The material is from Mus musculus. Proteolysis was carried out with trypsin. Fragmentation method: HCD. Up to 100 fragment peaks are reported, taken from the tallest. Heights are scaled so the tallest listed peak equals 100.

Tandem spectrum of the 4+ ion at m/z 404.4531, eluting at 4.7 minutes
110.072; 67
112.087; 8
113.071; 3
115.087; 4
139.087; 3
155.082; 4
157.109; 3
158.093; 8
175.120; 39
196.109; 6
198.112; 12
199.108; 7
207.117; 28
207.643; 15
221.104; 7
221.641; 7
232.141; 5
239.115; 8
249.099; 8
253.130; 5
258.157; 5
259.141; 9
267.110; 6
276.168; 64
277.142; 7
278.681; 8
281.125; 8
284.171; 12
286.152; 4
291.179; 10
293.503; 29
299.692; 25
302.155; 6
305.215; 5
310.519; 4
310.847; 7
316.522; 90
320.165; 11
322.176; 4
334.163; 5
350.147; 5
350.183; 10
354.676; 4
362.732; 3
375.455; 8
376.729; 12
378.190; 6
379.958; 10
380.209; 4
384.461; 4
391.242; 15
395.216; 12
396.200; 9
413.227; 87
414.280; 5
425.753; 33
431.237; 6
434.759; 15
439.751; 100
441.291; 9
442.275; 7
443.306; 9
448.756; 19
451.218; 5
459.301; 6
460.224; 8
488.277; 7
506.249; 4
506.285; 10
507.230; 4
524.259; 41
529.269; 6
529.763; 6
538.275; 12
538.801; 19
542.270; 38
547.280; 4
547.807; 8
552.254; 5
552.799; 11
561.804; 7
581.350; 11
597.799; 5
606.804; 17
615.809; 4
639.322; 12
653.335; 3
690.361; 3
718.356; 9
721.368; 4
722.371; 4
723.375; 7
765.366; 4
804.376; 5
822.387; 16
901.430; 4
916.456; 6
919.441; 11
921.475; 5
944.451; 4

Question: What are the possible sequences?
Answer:
1. [TMTpro]-HRPGGS[Phospho]PEHTR, probability 0.99

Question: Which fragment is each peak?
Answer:
b6-H3PO4++: 439.751
y3: 413.227
imm(H): 110.072
y2: 276.168
y4-H2O: 524.259
y1: 175.120
y4: 542.270
y3++: 207.117
b2++: 299.692
y8-H3PO4: 822.387
y3-H2O++: 198.112
y5: 639.322
b4++: 376.729
y3-H2O: 395.216
y10-H3PO4++: 538.275
b8-H3PO4++: 552.799
y9-H3PO4: 919.441
y5++: 320.165
b2-NH3: 581.350
precursor-H3PO4++++: 379.958
b2-NH3++: 291.179
y2-NH3: 259.141
y3-NH3: 396.200
internal HT: 239.115
internal EH-H2O: 249.099
imm(R-NH3): 112.087
y9-H3PO4++: 460.224
y1-NH3: 158.093
b1: 442.275
b7-H3PO4++: 488.277
b1++: 221.641
internal HT-H2O: 221.104
internal EH: 267.110
whole tag: 305.215
y2-H2O: 258.157
a1: 414.280
precursor-H3PO4++++ 13C: 380.209
internal PG: 155.082
y6-H3PO4++: 354.676
y7-H3PO4: 765.366
y1-H2O: 157.109

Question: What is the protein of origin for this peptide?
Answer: Coiled-coil domain-containing protein 85A (Ccdc85a, Q5SP85), residues 315 to 325.

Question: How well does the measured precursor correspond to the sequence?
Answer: The theoretical value, m/z 404.4510, yields a relative error of +5.2 ppm.

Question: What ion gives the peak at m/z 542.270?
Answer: That's y4 at m/z 542.270, in other words the last 4 residues (EHTR), charge 1+.

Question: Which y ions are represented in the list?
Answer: y1, y2, y3, y4 and y5.